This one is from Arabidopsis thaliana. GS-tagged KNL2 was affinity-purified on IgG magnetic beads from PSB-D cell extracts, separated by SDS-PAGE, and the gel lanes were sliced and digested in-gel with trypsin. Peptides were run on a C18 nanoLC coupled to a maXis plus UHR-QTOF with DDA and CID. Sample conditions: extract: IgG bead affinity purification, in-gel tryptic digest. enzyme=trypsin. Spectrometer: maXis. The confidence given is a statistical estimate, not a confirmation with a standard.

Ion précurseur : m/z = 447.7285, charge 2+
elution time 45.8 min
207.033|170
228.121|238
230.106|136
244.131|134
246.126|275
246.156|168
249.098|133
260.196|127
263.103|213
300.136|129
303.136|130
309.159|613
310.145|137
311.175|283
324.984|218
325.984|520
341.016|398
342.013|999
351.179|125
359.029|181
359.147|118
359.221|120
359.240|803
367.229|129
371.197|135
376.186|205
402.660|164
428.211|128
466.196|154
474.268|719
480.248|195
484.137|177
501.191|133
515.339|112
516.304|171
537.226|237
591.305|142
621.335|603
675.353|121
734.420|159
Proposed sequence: C(+57.02)LFDLAR (high)
Calculated monoisotopic mass: 893.4429 Da | Intensity explained: 32% | Neutral mass: 893.442 Da | Order not shown by the fragments: A6-R7
Interpreted peaks:
  246.126 a(2)
  246.156 y(2)
  311.175 y(5)²⁺
  359.240 y(3)
  376.186 LFD internal
  474.268 y(4)
  621.335 y(5)
  734.420 y(6)